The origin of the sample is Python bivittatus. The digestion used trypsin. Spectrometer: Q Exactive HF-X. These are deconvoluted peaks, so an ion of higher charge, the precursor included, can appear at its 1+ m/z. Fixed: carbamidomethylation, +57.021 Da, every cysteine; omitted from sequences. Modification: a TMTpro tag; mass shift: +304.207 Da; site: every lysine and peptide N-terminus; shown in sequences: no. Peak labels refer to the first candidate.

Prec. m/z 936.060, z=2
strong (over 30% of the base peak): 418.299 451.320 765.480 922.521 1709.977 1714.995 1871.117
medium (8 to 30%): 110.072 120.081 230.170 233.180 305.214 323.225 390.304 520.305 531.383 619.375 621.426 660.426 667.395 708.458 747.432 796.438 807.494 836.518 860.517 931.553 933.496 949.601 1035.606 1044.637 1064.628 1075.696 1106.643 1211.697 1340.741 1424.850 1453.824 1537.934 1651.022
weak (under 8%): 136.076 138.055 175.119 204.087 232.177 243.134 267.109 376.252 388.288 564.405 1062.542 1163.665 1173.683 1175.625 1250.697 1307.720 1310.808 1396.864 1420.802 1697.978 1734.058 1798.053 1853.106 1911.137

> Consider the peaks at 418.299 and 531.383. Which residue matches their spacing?
Gap 113.084: leucine or isoleucine (L/I), residue mass 113.084.

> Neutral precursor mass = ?
Mass (neutral) 1870.105 Da, computed as (m/z − 1.00728) × 2.

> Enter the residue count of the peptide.
Peptide length = 12 residues.

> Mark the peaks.
y1 (451.320) | y2 (564.405) | y3 (621.426) | y4 (708.458) | y5 (765.480) | y6 (836.518) | y7 (949.601) | y8 (1064.628) | y9 (1211.697) | y10 (1340.741) | y11 (1453.824) | b1 (418.299) | b2 (531.383) | b3 (660.426) | b4 (807.494) | b5 (922.521) | b6 (1035.606) | b7 (1106.643) | b8 (1163.665) | b9 (1250.697) | b10 (1307.720) | b11 (1420.802) | a1 (390.304) | parent (1871.117) | int IE (243.134) | imm. F (120.081) | whole tag (305.214)

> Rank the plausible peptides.
LIEFDIAGSGIK - 99%

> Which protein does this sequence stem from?
NADPH-dependent diflavin oxidoreductase 1 (NDOR1, A0A9F5ILT5), residues 300 to 311.